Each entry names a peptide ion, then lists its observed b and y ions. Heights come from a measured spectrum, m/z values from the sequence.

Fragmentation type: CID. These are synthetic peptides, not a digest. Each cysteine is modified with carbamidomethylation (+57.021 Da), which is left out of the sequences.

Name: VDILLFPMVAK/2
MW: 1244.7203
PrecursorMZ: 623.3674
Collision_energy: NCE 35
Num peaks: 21
215.103 3 b(2)
218.150 3 y(2)
317.218 1 y(3)
328.187 14 b(3)
403.236 1 y(7)^2
441.271 22 b(4)
448.259 1 y(4)
516.320 7 y(9)^2
545.312 25 y(5)
554.355 61 b(5)
573.833 1 y(10)^2
692.380 100 y(6)
701.423 18 b(6)
798.476 2 b(7)
805.464 49 y(7)
918.548 19 y(8)
929.516 2 b(8)
1028.585 9 b(9)
1031.632 6 y(9)
1099.622 3 b(10)
1146.659 1 y(10)

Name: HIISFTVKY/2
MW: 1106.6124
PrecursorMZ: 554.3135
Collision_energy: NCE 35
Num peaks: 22
182.081 19 y(1)
226.137 1 b(4)^2
251.150 52 b(2)
255.650 1 y(4)^2
310.176 38 y(2)
329.184 5 y(5)^2
350.195 2 b(6)^2
364.234 8 b(3)
399.729 1 b(7)^2
409.245 5 y(3)
429.242 1 y(7)^2
451.266 4 b(4)
463.777 68 b(8)^2
510.292 6 y(4)
598.335 9 b(5)
657.361 4 y(5)
699.382 17 b(6)
744.393 17 y(6)
798.451 87 b(7)
857.477 100 y(7)
926.546 26 b(8)
970.561 14 y(8)

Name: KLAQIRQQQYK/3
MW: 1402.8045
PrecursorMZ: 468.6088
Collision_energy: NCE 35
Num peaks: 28
147.113 1 y(1)
157.115 1 b(3)^2
219.621 1 y(3)^2
221.145 1 b(4)^2
242.186 1 b(2)
310.176 1 y(2)
313.223 1 b(3)
347.680 1 y(5)^2
355.737 1 b(6)^2
425.730 1 y(6)^2
438.235 1 y(3)
441.282 1 b(4)
482.272 2 y(7)^2
483.796 1 b(8)^2
546.301 2 y(8)^2
554.366 1 b(5)
566.293 1 y(4)
581.820 57 y(9)^2
629.357 2 b(10)^2
638.362 100 y(10)^2
694.352 1 y(5)
710.467 1 b(6)
838.526 1 b(7)
850.453 1 y(6)
963.537 1 y(7)
966.584 1 b(8)
1091.596 1 y(8)
1094.643 1 b(9)